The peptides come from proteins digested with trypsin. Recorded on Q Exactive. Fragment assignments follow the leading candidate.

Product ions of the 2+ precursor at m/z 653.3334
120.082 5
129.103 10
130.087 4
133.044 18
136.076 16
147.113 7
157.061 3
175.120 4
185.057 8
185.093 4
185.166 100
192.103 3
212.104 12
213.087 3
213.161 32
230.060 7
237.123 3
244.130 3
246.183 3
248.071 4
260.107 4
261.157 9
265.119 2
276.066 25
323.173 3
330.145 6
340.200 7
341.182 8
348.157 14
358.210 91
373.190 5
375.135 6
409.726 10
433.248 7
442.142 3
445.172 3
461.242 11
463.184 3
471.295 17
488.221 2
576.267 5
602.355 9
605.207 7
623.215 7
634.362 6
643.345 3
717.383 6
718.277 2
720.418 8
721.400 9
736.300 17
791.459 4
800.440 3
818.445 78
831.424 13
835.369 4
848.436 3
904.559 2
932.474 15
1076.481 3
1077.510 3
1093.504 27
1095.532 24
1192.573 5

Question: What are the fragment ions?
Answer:
* 147.11 = y1 +K
* 261.16 = y2 +N
* 358.21 = y3 +P
* 471.30 = y4 +L
* 634.36 = y5 +Y
* 818.45 = y7 +PS
* 409.73 = y7(2+)
* 1093.50 = y9 +C(+57.02)D
* 1192.57 = y10 +V
* 213.16 = b2 +IV
* 373.19 = b3 +C(+57.02)
* 488.22 = b4 +D
* 835.37 = b7 +PSY
* 129.10 = y1-H2O
* 130.09 = y1-NH3
* 244.13 = y2-NH3
* 340.20 = y3-H2O
* 341.18 = y3-NH3
* 800.44 = y7-H2O
* 1076.48 = y9-NH3
* 185.17 = a2
* 185.09 = internal PS
* 212.10 = internal PN
* 213.09 = internal DP
* 248.07 = internal C(+57.02)D-CO
* 260.11 = internal VC(+57.02)
* 276.07 = internal C(+57.02)D
* 330.15 = internal PSY-H2O
* 348.16 = internal PSY
* 375.14 = internal VC(+57.02)D
* 461.24 = internal PSYL
* 463.18 = internal DPSY
* 133.04 = C(cam) immonium
* 136.08 = Y immonium

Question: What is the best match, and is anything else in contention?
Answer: IVC(+57.02)DPSYLPNK (prob. 99%)

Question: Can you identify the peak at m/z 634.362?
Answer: The ion observed at m/z 634.362 is y5. It represents the last 5 residues (YLPNK), charge 1+.